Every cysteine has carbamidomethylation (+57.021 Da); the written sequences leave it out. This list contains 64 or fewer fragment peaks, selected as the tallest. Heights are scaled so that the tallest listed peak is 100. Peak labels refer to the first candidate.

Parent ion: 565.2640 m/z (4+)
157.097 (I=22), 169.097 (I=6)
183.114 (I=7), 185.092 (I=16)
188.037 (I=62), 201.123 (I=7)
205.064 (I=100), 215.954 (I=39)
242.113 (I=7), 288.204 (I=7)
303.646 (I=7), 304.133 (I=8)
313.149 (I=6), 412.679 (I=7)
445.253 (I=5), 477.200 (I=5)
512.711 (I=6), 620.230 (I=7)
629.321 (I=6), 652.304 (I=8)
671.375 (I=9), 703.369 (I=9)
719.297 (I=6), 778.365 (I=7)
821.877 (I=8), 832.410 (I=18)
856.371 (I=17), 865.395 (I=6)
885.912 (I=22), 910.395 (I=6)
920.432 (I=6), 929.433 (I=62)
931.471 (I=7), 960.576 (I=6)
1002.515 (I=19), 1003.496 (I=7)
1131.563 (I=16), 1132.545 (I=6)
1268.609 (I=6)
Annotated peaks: 157.097 (int PS-CO); 185.092 (int PS); 205.064 (b2); 242.113 (int PSG); 304.133 (b3); 313.149 (int PSGA); 652.304 (y19^3); 703.369 (y6); 778.365 (y14^2); 821.877 (y15^2); 832.410 (y7); 885.912 (y17^2); 920.432 (y18-H2O^2); 929.433 (y18^2); 931.471 (y8); 1002.515 (y9); 1131.563 (y10); 1268.609 (y11)
Putative IDs:
1. GM[Oxidation]VPSGASTGEHEAVELRDGDK (prob. 99%)
Mods: oxidation on M2
Theoretical neutral mass: 2257.0281 Da
Intensity explained: 60%
Cleavages seen: 12 of 21
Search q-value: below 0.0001
Species: Streptococcus mutans
Precursor neutral mass: 2257.027 Da
Residues the ladder does not order: G1-M2, G6-A7, T9-E11, L17-K22

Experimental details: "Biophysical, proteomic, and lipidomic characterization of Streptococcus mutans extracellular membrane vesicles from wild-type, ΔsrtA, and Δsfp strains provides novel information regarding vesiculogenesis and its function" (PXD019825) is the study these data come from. Species sampled: Streptococcus mutans serotype C. Proteins were proteolysed with trypsin. Spectra from Q Exactive HF.